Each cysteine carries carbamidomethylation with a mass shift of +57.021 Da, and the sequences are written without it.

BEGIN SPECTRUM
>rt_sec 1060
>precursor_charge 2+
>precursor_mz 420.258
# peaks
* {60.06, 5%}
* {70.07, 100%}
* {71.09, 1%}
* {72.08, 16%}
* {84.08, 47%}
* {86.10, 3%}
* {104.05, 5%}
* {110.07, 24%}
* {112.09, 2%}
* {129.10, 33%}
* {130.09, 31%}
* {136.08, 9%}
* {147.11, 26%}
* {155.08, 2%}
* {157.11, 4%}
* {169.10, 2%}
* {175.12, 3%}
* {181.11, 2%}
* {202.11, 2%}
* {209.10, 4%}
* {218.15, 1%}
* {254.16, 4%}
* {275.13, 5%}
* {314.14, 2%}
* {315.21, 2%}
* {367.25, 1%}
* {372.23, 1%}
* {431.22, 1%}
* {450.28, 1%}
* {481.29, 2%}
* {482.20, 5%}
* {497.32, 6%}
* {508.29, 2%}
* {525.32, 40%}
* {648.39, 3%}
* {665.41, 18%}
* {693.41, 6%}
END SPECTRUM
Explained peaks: y1 at 147.11; y2 at 218.15; y3 at 315.21; y4 at 372.23; b2 at 254.16; b3 at 367.25; b5 at 525.32; b7 at 693.41; y1-18 at 129.10; y1-17 at 130.09; b4-18 at 450.28; b5-17 at 508.29; a5 at 497.32; a7 at 665.41; int GP at 155.08; int PA at 169.10; immonium P at 70.07; immonium K-17 at 84.08; immonium L/I at 86.10; immonium R-17 at 112.09
Sequence: RPLTGPAK
Est. probability: 0.99
Chemical formula: C37H66N12O10; Calculated monoisotopic mass: 838.5025 Da; Backbone bonds with an ion: 6 of 7; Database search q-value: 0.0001; Residues the ladder does not order: R1-P2

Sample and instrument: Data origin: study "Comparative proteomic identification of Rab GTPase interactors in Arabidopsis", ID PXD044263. Sample origin: Arabidopsis thaliana. Sample conditions: strain: Col-0; material: roots; treatment: naphthyl acetic acid; dose: 5 µM; time: 3 days after treatment (17 days growth); medium: 0.3x Murashige and Skoog, 1% sucrose, liquid; extract: anti-GFP co-immunoprecipitation of crosslinked microsomes. Peptides were generated by digestion with trypsin. The peptides were measured on Q Exactive.